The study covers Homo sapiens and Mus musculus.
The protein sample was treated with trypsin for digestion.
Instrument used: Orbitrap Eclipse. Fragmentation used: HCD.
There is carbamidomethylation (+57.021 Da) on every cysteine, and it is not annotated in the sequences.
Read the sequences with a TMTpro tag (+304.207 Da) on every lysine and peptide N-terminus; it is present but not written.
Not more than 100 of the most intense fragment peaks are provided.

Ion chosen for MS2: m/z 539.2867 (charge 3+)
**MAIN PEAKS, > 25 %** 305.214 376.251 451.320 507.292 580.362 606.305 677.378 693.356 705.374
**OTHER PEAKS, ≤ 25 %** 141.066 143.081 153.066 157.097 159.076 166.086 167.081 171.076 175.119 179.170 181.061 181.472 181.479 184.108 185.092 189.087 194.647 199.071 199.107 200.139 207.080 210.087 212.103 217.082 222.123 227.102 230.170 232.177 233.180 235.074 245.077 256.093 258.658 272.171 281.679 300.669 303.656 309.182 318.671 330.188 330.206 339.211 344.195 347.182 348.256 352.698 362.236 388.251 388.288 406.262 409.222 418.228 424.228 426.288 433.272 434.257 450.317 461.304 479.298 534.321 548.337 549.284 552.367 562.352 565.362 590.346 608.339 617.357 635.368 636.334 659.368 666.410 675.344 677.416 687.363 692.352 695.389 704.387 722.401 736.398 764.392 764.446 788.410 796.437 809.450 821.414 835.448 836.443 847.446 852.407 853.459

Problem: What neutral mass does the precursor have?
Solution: Multiplying (m/z − 1.00728) by 3 gives a neutral mass of 1614.838 Da.

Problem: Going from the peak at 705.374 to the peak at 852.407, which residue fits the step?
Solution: The distance between the peaks is 147.033, which fits the residue mass of methionine (M) with oxidation, 147.035.

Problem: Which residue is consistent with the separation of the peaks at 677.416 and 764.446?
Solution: The interval measures 87.030 and matches serine (S), residue mass 87.032.

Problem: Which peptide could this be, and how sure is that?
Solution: EDGVM(+15.99)SPEK
Estimated probability: 99%

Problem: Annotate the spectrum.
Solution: {"281.68": "y2-H2O^2", "305.21": "cleaved tag", "330.21": "y3-H2O^2", "339.21": "y3^2", "406.26": "a1", "434.26": "b1", "451.32": "y1", "549.28": "b2", "562.35": "y2-H2O", "580.36": "y2", "606.31": "b3", "677.38": "a4", "677.42": "y3", "687.36": "b4-H2O", "705.37": "b4", "764.45": "y4", "788.41": "b5-CH4SO", "852.41": "b5"}

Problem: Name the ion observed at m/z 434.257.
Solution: The peak at m/z 434.257 belongs to b1, i.e. the first residue (E), charge 1+.

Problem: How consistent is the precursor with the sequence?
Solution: The m/z should be 539.2879 in theory, so the error is -2.3 ppm.

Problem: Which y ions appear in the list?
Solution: y1, y2, y3 and y4.